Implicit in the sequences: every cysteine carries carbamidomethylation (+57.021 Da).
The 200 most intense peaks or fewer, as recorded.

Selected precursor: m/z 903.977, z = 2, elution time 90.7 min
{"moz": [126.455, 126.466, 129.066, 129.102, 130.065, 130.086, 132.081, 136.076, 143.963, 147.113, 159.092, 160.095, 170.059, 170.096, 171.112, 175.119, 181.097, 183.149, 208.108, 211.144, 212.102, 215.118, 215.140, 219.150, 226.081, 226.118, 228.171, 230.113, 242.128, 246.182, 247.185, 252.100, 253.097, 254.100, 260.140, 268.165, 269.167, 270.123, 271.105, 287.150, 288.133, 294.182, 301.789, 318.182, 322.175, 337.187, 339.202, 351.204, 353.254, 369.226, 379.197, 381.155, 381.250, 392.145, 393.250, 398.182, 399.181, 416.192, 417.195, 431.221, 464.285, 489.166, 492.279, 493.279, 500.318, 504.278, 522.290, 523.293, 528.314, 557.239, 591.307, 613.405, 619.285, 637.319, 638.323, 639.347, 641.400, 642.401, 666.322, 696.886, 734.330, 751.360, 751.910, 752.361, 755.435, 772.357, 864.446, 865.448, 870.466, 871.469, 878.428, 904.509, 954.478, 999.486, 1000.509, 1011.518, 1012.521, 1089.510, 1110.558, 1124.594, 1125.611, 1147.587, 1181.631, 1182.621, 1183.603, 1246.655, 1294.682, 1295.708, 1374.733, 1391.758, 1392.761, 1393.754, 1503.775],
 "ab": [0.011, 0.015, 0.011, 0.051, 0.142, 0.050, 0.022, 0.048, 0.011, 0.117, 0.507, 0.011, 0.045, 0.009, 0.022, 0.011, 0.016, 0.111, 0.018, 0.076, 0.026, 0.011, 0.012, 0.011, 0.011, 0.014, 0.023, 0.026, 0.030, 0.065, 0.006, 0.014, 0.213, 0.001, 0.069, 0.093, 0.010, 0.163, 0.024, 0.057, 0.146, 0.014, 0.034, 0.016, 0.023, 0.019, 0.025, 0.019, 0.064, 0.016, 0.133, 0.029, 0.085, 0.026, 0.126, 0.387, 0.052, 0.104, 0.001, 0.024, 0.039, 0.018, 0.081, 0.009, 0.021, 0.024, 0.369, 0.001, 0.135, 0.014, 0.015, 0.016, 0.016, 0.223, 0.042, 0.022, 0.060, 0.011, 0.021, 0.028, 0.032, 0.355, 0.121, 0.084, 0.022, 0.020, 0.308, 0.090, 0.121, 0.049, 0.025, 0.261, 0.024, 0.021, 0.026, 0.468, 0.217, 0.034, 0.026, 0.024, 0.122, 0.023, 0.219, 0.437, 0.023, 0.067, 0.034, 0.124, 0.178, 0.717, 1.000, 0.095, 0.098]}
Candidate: WTQPLGLFINN(+0.98)EFVK
How sure: confident
Also possible: none in contention
Molecular formula: C87H127N19O23
Theoretical neutral mass: 1805.9352 Da
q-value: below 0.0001
Source protein: aldehyde dehydrogenase (NAD(+)) (SMACR_06449, A0A8S8ZH80)
Organism: Sordaria macrospora
Neutral mass: 1805.939 Da
Order taken from the database: W1-T2, P4-L5
Explained peaks: y1-H2O 129.102, y1-NH3 130.086, y1 147.113, imm(W) 159.092, imm(W)+i 160.095, LG internal 171.112, PL-CO internal 183.149, PL internal 211.144, TQ-H2O internal 212.102, QP internal 226.118, y2-H2O 228.171, TQ internal 230.113, y2 246.182, y2+i 247.185, a2 260.140, PLG internal 268.165, PLG internal+i 269.167, b2-H2O 270.123, b2 288.133, GLF internal 318.182, QPL internal 339.202, PLGL internal 381.250, N(+0.98)EF internal 392.145, y3 393.250, b3-H2O 398.182, b3 416.192, b3+i 417.195, y4-H2O 504.278, y4 522.290, y4+i 523.293, PLGLF internal 528.314, y10^2 591.307, y5 637.319, y5+i 638.323, y11-NH3^2 639.347, PLGLFI internal 641.400, PLGLFI internal+i 642.401, b6-NH3 666.322, y6-NH3 734.330, y6 751.360, y6+i 752.361, y7 864.446, y7+i 865.448, y8 1011.518, y8+i 1012.521, y9 1124.594, y10 1181.631, y12-NH3 1374.733, y12 1391.758, y12+i 1392.761, y12+2i 1393.754

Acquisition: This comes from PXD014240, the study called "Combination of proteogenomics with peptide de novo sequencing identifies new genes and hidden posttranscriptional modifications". Biological source: Sordaria macrospora. The proteins had been digested by trypsin.